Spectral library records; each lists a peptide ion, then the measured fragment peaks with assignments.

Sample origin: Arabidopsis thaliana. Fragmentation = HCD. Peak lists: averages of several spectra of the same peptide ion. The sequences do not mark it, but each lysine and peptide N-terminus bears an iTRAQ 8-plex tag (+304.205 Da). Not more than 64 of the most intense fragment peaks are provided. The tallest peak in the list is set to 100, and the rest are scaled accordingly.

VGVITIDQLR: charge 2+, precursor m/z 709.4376
{1113.66, 34.4}; {1014.59, 35.1} <y(9)>; {1001.55, 7.7}; {888.48, 5.3}; {858.51, 15.5} <y(7)>
{787.43, 11.0}; {756.49, 5.6} <b(5)-H2O>; {745.42, 21.0} <y(6)>; {673.45, 9.9} <b(4)>; {644.37, 9.6} <y(5)>
{560.37, 24.0} <b(3)>; {532.37, 9.8} <a(3)>; {531.29, 10.8} <y(4)>; {514.26, 8.3} <y(4)-NH3>; {466.30, 5.6}
{461.30, 27.0} <b(2)>; {452.29, 5.8}; {418.29, 20.8}; {416.26, 98.0} <y(3)>; {404.28, 32.3} <b(1)>
{399.23, 10.2} <y(3)-NH3>; {398.25, 9.5} <y(3)-H2O>; {390.30, 5.4}; {381.22, 10.4}; {376.28, 11.5} <a(1)>
{371.23, 12.3} <internal GVIT>; {357.18, 9.4} <internal IDQ>; {353.22, 18.0}; {342.18, 6.2}; {339.20, 6.2}
{330.17, 8.8} <internal TID>; {314.19, 9.8}; {305.21, 12.0} <cleaved tag>; {304.23, 14.2}; {298.18, 6.6}
{288.20, 11.4} <y(2)>; {280.16, 7.6}; {271.18, 11.6} <y(2)-NH3>; {270.18, 8.9} <internal GVI>; {256.17, 10.2}
{244.09, 15.6} <internal DQ>; {221.19, 6.3}; {219.19, 9.4}; {215.14, 20.3} <internal IT>; {205.19, 14.4}
{203.18, 21.4}; {201.18, 32.3}; {197.13, 12.8} <internal IT-H2O>; {187.14, 14.9} <internal IT-CO>; {185.09, 5.7}
{175.12, 100.0} <y(1)>; {163.11, 7.9}; {161.11, 5.6}; {159.10, 9.6}; {158.09, 27.2} <y(1)-NH3>
{157.10, 9.9} <internal GV>; {149.12, 7.6}; {147.11, 10.6}; {145.10, 13.3}; {143.10, 10.0}
{141.09, 17.4}; {139.09, 9.3}; {109.53, 8.6}; {109.46, 5.7}
Confidence: near certain

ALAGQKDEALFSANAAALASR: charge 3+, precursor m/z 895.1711
{1391.72, 12.7} <y(14)>; {1262.68, 12.1} <y(13)>; {1192.66, 8.9} <y(12) M+1>; {1191.64, 14.0} <y(12)>; {1078.56, 28.0} <y(11)>
{931.49, 34.8} <y(10)>; {844.46, 17.5} <y(9)>; {773.43, 16.1} <y(8)>; {746.93, 13.0} <b(9)++>; {745.45, 16.5} <b(5)>
{711.41, 9.7} <b(8)++>; {659.38, 32.1} <y(7)>; {646.89, 12.9} <b(7)++>; {617.39, 8.9} <b(4)>; {588.35, 15.5} <y(6)>
{560.37, 26.4} <b(3)>; {517.31, 11.7} <y(5)>; {489.33, 42.7} <b(2)>; {461.33, 11.9} <a(2)>; {376.25, 100.0} <b(1)>
{305.21, 14.1} <cleaved tag>; {304.22, 11.5}; {245.12, 11.0} <y(2)-NH3>; {221.19, 14.2}; {219.19, 20.8}
{214.12, 8.0} <internal AAA>; {205.19, 24.5}; {203.18, 33.9}; {201.18, 66.8}; {175.12, 29.5} <y(1)>
{158.09, 10.0} <y(1)-NH3>; {149.12, 10.9}; {147.11, 9.7}; {145.10, 15.2}; {143.10, 12.7}
{141.09, 15.7}; {139.09, 10.9}
Confidence: near certain

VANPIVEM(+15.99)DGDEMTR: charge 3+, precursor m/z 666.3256
{1134.47, 8.0} <y(10)-CH4SO>; {906.36, 5.9} <y(8)-CH4SO>; {823.33, 8.0} <y(7)>; {708.30, 18.8} <y(6)>; {589.36, 100.0} <b(3)>
{588.35, 6.1}; {561.36, 6.0} <a(3)>; {544.33, 4.7}; {536.25, 19.2} <y(4)>; {475.31, 29.1} <b(2)>
{407.21, 6.7} <y(3)>; {404.28, 37.4} <b(1)>; {323.22, 4.7}; {305.21, 10.4} <cleaved tag>; {276.16, 4.9} <y(2)>
{259.14, 6.7} <y(2)-NH3>; {258.16, 7.1} <y(2)-H2O>; {221.19, 8.9}; {219.19, 7.8}; {211.14, 7.0} <internal PI>
{203.18, 11.5}; {201.18, 13.9}; {183.15, 25.9} <internal PI-CO>; {175.12, 30.2} <y(1)>; {163.11, 5.7}
{158.09, 8.3} <y(1)-NH3>; {147.11, 6.5}; {145.10, 8.4}; {143.10, 9.7}; {141.09, 14.0}
{139.09, 7.3}; {136.07, 6.4}
Confidence: near certain

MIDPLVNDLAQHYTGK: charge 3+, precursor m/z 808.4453
{874.50, 20.5} <b(5)>; {772.44, 19.8} <y(4)>; {761.41, 11.9} <b(4)>; {664.36, 100.0} <b(3)>; {609.38, 24.0} <y(3)>
{549.34, 20.9} <b(2)>; {508.34, 14.2} <y(2)>; {451.31, 13.2} <y(1)>; {436.25, 58.3} <b(1)>; {381.21, 14.5}
{326.17, 11.1} <internal IDP>; {305.21, 14.0} <cleaved tag>; {301.13, 17.3} <internal HY>; {273.13, 12.5} <internal HY-CO>; {249.10, 16.1}
{230.08, 10.9} <internal ND>; {221.19, 13.7}; {219.19, 21.0}; {211.14, 19.9} <internal PL>; {205.19, 14.7}
{203.18, 30.9}; {201.18, 50.8}; {183.15, 16.4} <internal PL-CO>; {147.11, 8.7}; {145.10, 14.2}
{143.10, 14.3}; {141.09, 12.3}; {136.08, 13.3} <Imm-Y>; {110.07, 88.1} <Imm-H>; {109.49, 11.3}
{109.47, 14.4}
Confidence: near certain